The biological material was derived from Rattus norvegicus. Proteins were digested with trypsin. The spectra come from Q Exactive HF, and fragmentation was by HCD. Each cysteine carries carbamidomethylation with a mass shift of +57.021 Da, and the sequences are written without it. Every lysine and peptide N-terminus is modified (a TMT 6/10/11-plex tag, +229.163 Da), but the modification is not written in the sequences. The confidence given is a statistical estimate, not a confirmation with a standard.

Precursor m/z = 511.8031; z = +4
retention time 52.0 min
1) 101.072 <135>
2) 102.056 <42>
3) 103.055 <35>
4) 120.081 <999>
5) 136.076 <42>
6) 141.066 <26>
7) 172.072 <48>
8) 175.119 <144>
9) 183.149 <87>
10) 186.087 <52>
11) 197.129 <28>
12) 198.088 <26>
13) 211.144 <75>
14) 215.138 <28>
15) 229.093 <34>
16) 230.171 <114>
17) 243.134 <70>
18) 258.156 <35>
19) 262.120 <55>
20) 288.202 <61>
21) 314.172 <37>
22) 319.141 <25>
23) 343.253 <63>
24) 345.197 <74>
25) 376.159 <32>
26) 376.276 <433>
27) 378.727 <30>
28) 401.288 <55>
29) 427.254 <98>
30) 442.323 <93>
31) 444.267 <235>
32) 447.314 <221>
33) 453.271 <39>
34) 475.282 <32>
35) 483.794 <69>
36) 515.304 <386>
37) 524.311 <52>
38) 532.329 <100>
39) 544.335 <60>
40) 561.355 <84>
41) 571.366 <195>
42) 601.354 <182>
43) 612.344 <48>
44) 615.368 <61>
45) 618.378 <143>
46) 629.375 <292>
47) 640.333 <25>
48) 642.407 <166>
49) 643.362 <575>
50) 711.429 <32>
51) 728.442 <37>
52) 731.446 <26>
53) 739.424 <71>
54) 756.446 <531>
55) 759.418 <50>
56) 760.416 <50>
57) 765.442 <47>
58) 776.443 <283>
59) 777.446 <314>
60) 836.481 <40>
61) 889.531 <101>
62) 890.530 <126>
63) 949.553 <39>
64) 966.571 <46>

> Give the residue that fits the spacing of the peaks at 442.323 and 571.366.
Taking the difference yields 129.043, in agreement with glutamate (E), residue mass 129.043.

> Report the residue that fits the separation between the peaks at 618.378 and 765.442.
They sit 147.064 apart, and that matches phenylalanine (F) (residue mass 147.068).

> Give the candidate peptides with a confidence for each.
IVEANPLLEAFGNAK
Assignment confidence: 0.99

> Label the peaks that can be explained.
102.056 E immonium, 120.081 F immonium, 172.072 GN internal, 183.149 PL-CO internal, 186.087 AN internal, 211.144 PL internal, 215.138 LE-CO internal, 230.171 cleaved tag, 243.134 LE internal, 314.172 LEA internal, 319.141 FGN internal, 343.253 b1+, 376.276 y1+, 427.254 LLEA internal, 442.323 b2+, 447.314 y2+, 453.271 PLLE internal, 524.311 PLLEA internal, 544.335 y3-NH3+, 561.355 y3+, 571.366 b3+, 601.354 y4-NH3+, 618.378 y4+, 642.407 b4+, 739.424 b5-NH3+, 756.446 b5+, 765.442 y5+, 836.481 y6+, 949.553 b7-NH3+, 966.571 b7+
Probable co-eluting peptide: DVAQIFNNILR (3+), giving 175.119 y1+, 288.202 y2+, 401.288 y3+, 444.267 b2+, 515.304 b3+, 629.375 y5+, 643.362 b4+, 776.443 y6+, 889.531 y7+